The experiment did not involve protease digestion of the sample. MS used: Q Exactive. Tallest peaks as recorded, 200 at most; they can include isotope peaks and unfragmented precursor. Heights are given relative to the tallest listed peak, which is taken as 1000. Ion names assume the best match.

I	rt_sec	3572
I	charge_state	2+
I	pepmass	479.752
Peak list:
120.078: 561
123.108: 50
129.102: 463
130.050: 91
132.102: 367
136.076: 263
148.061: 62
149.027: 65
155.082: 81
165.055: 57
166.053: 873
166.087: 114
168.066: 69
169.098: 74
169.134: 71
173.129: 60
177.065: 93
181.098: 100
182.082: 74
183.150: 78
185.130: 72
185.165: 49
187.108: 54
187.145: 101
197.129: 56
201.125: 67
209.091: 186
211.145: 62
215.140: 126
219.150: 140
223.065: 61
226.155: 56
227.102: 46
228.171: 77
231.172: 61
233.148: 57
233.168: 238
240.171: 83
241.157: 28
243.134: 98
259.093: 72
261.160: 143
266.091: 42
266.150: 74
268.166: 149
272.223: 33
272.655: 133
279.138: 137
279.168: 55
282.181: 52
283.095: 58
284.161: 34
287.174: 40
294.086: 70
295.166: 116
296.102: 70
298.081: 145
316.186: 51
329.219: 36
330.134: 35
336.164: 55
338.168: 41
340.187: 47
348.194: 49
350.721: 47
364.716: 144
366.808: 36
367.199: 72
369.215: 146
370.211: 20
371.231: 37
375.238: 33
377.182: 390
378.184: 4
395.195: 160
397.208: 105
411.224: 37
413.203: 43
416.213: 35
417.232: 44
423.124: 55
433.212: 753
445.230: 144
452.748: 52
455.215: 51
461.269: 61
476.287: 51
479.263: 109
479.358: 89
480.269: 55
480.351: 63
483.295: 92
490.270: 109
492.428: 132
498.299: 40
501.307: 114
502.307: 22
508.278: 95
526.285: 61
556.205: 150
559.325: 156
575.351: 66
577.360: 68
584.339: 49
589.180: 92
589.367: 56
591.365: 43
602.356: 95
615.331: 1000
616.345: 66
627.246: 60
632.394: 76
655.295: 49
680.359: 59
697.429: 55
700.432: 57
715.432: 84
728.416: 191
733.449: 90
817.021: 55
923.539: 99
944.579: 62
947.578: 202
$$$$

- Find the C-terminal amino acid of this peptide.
  Methionine, i.e. M.

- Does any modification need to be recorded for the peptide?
  Yes, the peptide carries oxidation on M9.

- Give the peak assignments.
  {"166.053": "y1", "279.138": "y2", "336.164": "y3", "433.212": "y4", "227.102": "b2", "413.203": "b4", "526.285": "b5", "680.359": "b7", "215.140": "y2-CH4SO", "369.215": "y4-CH4SO", "209.091": "b2-H2O", "395.195": "b4-H2O", "508.278": "b5-H2O"}

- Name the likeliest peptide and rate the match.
  EPVSLPGIM[Oxidation]
Reliability: confident, 99%
Not ruled out: none

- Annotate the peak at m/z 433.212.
  Peak at m/z 433.212, assigned y4: the last 4 residues (PGIM), charge 1+.

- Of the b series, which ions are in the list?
  b2, b4, b5 and b7.

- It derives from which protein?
  LIM domain only protein 7 (LMO7, Q8WWI1), residues 1497 to 1505.

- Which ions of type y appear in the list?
  y1, y2, y3 and y4.